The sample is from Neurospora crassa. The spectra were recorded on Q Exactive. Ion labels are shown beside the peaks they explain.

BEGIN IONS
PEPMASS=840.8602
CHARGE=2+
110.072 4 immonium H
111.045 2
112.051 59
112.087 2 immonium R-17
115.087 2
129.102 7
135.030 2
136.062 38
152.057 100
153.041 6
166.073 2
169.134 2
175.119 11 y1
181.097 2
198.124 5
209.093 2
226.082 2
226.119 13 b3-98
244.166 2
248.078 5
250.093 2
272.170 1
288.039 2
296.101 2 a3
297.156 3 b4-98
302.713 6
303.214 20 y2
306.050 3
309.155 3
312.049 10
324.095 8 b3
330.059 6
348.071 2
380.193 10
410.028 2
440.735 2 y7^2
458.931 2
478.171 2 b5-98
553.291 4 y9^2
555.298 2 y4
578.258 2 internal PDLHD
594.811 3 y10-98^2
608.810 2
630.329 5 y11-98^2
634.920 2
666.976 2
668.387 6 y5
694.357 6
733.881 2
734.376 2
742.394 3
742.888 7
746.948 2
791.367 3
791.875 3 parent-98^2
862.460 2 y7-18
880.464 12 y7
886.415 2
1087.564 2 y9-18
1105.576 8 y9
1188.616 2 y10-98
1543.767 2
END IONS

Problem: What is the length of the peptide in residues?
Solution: Peptide length = 14 residues.

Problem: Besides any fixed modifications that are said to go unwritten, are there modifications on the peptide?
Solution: Yes, as follows: phosphorylation on S1 and phosphorylation on T5.

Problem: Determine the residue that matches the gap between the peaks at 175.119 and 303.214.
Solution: The spacing comes out at 128.095. That corresponds to lysine (K), residue mass 128.095.

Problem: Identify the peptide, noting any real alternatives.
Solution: S[Phospho]GVAT[Phospho]PQPDLHDKR
Probability correct: 99%